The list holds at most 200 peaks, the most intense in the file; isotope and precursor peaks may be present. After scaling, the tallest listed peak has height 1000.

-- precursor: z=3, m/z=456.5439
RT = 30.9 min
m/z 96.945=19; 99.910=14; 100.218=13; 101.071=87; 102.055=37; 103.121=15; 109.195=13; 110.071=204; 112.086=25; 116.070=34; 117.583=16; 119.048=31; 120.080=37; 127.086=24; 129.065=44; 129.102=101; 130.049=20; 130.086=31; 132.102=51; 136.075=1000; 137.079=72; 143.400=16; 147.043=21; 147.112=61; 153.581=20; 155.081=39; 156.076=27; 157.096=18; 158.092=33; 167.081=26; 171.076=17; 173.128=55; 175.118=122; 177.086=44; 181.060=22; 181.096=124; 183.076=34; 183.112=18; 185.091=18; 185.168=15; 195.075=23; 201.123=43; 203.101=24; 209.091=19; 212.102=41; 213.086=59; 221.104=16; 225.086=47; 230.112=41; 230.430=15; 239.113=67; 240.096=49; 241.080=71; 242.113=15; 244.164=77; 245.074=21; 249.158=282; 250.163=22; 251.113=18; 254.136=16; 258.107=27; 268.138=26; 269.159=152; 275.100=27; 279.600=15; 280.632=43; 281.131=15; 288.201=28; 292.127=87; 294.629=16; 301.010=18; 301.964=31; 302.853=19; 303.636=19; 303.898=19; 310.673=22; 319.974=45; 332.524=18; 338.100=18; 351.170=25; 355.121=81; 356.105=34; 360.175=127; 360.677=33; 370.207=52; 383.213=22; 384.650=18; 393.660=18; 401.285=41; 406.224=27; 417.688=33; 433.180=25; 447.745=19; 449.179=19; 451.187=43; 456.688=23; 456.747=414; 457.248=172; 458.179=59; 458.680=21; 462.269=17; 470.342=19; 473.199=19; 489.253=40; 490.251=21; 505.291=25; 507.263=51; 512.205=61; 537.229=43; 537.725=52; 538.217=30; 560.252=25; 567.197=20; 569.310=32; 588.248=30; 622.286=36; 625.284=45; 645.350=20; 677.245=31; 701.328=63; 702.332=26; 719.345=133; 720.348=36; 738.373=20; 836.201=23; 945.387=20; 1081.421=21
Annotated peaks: Y immonium 136.075; a2 249.158; H immonium 110.071; y2 269.159; y6 719.345; y6++ 360.175; Q immonium 101.071; internal YQ 292.127; Y immonium 13C 137.079; internal HT 239.113; y6-H2O 701.328; internal DP 213.086; y9-NH3++ 537.725; y3 370.207; y4 507.263; y1 132.102; internal QE-H2O 240.096; y9-H2O++ 537.229; internal QE-CO 230.112; y4-H2O 489.253; E immonium 102.055; y5 622.286; y6 13C 720.348; y6++ 13C 360.677; y7++ 417.688; internal PDHTH 588.248; internal QE 258.107; y6-H2O 13C 702.332; y6-H2O++ 351.170; a2 13C 250.163; internal ED 245.074; y8-H2O++ 473.199; internal DP-CO 185.091; internal HT-H2O 221.104; y4++ 254.136
Assignment: LYQEDPDHTHI, probability 99%
Backbone bonds with an ion: 7 of 10
Species: Nitrospira moscoviensis

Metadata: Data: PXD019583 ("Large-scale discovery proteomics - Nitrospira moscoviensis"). Biological source: Nitrospira moscoviensis. Conditions of this sample: run type: fraction series; strain: M-1; genome: NZ_CP011801.1; material: cells; medium: NOB mineral salts medium with nitrite; setting: membrane bioreactor, steady state; extract: soluble protein fraction, high pH reversed-phase fractionated; fraction: high pH fraction 2. Digestion: trypsin. The mass spectrometer was Q Exactive.